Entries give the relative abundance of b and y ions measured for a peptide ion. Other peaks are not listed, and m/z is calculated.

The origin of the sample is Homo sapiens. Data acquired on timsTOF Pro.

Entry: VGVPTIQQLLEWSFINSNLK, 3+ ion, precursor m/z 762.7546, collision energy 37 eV
1. 461.272,1.00 y4
2. 567.350,0.59 b6
3. 575.315,0.60 y5
4. 619.314,0.92 y10++
5. 688.399,0.74 y6
6. 695.409,0.28 b7
7. 835.467,0.86 y7
8. 922.499,0.64 y8
9. 936.551,0.72 b9
10. 1016.049,0.93 y17++
11. 1108.579,0.23 y9
12. 1178.678,0.40 b11
13. 1237.621,0.75 y10
14. 1350.705,0.57 y11

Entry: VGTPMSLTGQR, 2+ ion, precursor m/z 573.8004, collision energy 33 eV
1. 461.247,0.39 y4
2. 486.238,0.14 b5
3. 574.331,0.43 y5
4. 661.363,1.00 y6
5. 792.403,0.43 y7
6. 889.456,0.40 y8
7. 1047.525,0.16 y10

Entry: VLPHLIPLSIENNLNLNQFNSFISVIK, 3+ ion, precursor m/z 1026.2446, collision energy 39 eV
1. 446.297,1.00 y4
2. 559.381,0.79 y5
3. 673.440,0.84 b6
4. 762.414,0.85 y13++
5. 777.456,0.47 b14++
6. 818.956,0.58 y14++
7. 834.478,0.76 b15++
8. 891.020,0.66 b16++
9. 907.525,0.20 y8
10. 932.999,0.98 y16++
11. 948.041,0.47 b17++
12. 970.608,0.31 b9
13. 1012.070,0.58 b18++
14. 1054.593,0.27 y9
15. 1083.693,0.51 b10
16. 1182.652,0.12 y10
17. 1212.735,0.55 b11
18. 1432.787,0.39 y25++

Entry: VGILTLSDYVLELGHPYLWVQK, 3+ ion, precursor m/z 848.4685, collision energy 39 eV
1. 383.265,0.15 b4
2. 484.313,0.81 b5
3. 597.397,0.82 b6
4. 684.429,0.21 b7
5. 872.975,0.95 y14++
6. 930.488,0.89 y15++
7. 933.519,0.50 y7
8. 974.004,0.54 y16++
9. 1030.546,1.00 y17++
10. 1070.578,0.40 y8
11. 1081.070,0.66 y18++
12. 1127.600,0.29 y9
13. 1137.612,0.42 y19++

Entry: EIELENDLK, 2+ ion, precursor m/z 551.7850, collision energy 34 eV
1. 243.134,0.57 b2
2. 260.197,0.85 y2
3. 372.177,0.64 b3
4. 375.224,0.79 y3
5. 489.267,1.00 y4
6. 618.309,0.29 y5
7. 731.393,0.42 y6
8. 860.436,0.42 y7
9. 956.457,0.41 b8
10. 973.520,0.32 y8

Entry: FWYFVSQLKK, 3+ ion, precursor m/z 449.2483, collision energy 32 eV
1. 334.155,0.64 b2
2. 388.292,0.86 y3
3. 497.218,1.00 b3
4. 603.382,0.59 y5
5. 702.451,0.09 y6
6. 849.519,0.79 y7